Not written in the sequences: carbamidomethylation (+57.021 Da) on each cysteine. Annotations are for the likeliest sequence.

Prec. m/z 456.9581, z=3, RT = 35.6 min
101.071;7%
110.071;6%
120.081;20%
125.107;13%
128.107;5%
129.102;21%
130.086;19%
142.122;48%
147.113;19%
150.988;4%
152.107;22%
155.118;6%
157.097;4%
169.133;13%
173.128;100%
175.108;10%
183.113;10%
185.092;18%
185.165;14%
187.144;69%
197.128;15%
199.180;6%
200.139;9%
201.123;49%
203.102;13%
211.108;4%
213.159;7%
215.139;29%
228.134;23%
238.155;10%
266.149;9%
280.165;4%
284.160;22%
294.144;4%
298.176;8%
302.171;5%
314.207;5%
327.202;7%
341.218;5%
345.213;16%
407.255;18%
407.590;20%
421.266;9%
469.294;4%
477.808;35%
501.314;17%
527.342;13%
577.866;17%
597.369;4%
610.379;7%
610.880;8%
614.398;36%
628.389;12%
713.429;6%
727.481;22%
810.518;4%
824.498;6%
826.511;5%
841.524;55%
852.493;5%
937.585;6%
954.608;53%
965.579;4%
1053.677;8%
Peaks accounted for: [(147.113, "y(1) +K"), (345.213, "y(3) +PT"), (501.314, "y(4) +R"), (614.398, "y(5) +L"), (727.481, "y(6) +L"), (841.524, "y(7) +N"), (421.266, "y(7) 2+"), (954.608, "y(8) +L"), (477.808, "y(8) 2+"), (1053.677, "y(9) +V"), (527.342, "y(9) 2+"), (577.866, "y(10) 2+ +T"), (628.389, "y(11) 2+ +T"), (215.139, "b(2) +LT"), (129.102, "y(1)-H2O"), (130.086, "y(1)-NH3"), (327.202, "y(3)-H2O"), (597.369, "y(5)-NH3"), (824.498, "y(7)-NH3"), (937.585, "y(8)-NH3"), (469.294, "y(8)-NH3 2+"), (197.128, "b(2)-H2O"), (298.176, "b(3)-H2O"), (187.144, "a(2)"), (173.128, "TV-CO internal"), (175.108, "TT-CO internal"), (183.113, "TV-H2O internal"), (185.092, "TT-H2O internal"), (185.165, "VL-CO internal"), (200.139, "LN-CO internal"), (201.123, "TV internal"), (203.102, "TT internal"), (213.159, "VL internal"), (228.134, "LN internal"), (284.160, "TTV-H2O internal"), (302.171, "TTV internal"), (314.207, "TVL internal"), (341.218, "LNL internal")]
Peptide call: LTTVLNLLRPTK
Confidence: 0.99
Formula: C62H113N17O17
Calculated mass: 1367.8500 Da
Source protein: SseB protein N-terminal domain-containing protein (RIL182_03426, C7G8I3)

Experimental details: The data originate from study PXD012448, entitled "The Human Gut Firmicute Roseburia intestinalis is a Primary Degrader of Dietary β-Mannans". The sample was sourced from Roseburia intestinalis L1-82. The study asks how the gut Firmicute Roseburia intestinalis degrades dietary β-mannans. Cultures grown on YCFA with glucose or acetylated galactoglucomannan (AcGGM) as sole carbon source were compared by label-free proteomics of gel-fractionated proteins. Recorded for this sample: strain: L1-82; genome: PRJNA30005; medium: YCFA with 0.5% glucose; time: mid-exponential phase. Protease: trypsin. How were the spectra acquired? On Q Exactive, using HCD.